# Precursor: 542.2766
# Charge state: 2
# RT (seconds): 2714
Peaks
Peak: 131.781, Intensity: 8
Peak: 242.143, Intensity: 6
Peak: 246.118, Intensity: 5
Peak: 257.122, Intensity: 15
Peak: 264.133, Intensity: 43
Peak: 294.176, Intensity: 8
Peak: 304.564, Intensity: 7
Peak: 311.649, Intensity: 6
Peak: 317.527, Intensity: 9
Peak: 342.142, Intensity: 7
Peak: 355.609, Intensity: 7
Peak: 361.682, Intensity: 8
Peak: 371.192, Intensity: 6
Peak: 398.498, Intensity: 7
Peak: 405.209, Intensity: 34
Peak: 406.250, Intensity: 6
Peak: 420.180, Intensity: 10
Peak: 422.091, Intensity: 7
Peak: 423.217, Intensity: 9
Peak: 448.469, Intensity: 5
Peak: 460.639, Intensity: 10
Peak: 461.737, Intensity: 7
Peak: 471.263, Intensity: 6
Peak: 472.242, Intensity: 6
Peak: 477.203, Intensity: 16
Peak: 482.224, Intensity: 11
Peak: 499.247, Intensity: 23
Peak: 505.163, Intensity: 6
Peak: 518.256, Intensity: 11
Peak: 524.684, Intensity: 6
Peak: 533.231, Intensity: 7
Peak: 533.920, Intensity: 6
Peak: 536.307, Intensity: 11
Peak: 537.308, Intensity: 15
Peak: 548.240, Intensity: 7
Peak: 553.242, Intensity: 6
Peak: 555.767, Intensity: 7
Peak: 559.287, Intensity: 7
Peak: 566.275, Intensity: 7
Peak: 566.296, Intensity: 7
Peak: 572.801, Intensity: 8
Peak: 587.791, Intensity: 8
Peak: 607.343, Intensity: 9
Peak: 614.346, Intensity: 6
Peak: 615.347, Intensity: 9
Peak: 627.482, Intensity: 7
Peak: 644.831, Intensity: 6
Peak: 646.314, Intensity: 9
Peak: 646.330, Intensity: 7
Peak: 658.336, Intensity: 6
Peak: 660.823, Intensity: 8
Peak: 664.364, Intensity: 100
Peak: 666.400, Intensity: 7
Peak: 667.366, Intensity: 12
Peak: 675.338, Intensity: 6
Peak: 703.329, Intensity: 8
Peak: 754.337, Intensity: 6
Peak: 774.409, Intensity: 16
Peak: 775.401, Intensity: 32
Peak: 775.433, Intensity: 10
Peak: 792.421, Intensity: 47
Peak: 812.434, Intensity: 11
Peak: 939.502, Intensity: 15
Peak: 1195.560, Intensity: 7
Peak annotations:
y2+: 294.176
y3+: 423.217
y4+: 536.307
y5+: 607.343
y6+: 664.364
y7+: 792.421
y8+: 939.502
b3+: 420.180
b4+: 477.203
b5+: 548.240
y3-H2O+: 405.209
y7-H2O+: 774.409
y7-NH3+: 775.401
y8-NH3++: 461.737
a2+: 264.133
int QGA: 257.122
int GALE: 371.192
Ranked matches: {"[+57.0215]-SFQGALEFK": 0.90}
Precursor error: -0.9 ppm
Explained intensity: 51%
Species: Homo sapiens
Neutral mass: 1082.539 Da

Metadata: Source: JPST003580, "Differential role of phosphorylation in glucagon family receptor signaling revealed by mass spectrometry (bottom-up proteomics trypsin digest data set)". Taxon: Homo sapiens. Recorded for this sample: strain: FreeStyle 293-F; material: cells; treatment: biotinylated GCGR agonist; dose: 1 µM; time: 10 min. Proteins were proteolysed with trypsin.